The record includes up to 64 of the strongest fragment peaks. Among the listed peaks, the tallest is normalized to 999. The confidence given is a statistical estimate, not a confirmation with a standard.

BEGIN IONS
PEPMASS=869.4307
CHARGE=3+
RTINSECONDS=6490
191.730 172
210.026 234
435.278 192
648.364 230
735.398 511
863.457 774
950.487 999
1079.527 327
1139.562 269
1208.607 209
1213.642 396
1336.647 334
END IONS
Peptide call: MIKQGYTYATIEQESGASTATISR
Reliability: strong
Theoretical neutral mass: 2605.2694 Da
Cleavages seen: 6 of 23
Order not fixed by the main ion series: M1-I11, E12-Q13, G16-A17, T19-R24
Marked peaks:
ion	m/z
y6	648.364
y7	735.398
y9	863.457
y10	950.487
y11	1079.527
y13	1336.647
b10-H2O	1139.562

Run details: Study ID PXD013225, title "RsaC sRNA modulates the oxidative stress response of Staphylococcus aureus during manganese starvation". organism=Staphylococcus aureus. Sample conditions: material: cytoplasmic proteins; method: label-free nanoLC-MS/MS. Digestion of the proteins employed trypsin.